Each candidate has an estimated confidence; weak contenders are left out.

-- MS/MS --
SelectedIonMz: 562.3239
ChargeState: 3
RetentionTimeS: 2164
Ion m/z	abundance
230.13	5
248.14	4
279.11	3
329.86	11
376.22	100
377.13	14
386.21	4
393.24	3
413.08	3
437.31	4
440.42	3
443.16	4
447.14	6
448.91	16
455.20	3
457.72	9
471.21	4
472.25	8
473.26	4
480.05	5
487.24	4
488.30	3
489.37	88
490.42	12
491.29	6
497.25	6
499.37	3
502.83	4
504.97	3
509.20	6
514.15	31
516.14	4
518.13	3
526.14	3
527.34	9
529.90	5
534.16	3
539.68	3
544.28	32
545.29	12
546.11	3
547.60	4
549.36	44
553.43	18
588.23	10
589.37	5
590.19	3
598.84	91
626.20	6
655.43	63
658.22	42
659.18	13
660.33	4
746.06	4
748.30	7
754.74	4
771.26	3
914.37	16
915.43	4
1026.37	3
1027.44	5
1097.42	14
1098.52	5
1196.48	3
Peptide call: (tmt)-FLEEYDAVLK(tmt) (99%)
Precursor error: +0.6 ppm
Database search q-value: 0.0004
Source protein: Zinc transporter ZIP10 (SLC39A10, Q9ULF5)
Organism: Homo sapiens
Residues the ladder does not order: F1-E4, Y5-D6
Identified fragments: 376.22 is y1, 489.37 is y2, 655.43 is b9²⁺, 549.36 is b7²⁺, 514.15 is b6²⁺, 1097.42 is b7, 490.42 is y2 isotope, 588.23 is y3, 748.30 is b4, 1098.52 is b7 isotope, 471.21 is y2-H2O, 1026.37 is b6, 1196.48 is b8

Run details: The analysed material came from Homo sapiens. Sample conditions: material: cells (streptavidin-enriched proximity-labeled proteins); genotype: doxycycline-inducible AT1R-APEX overexpression; extract: biotin-streptavidin enrichment; method: TMT multiplexed labeling, Orbitrap. The peptides result from digestion with trypsin. Ions fragmented via CID. Fragment m/z values are accurate only to about 0.5.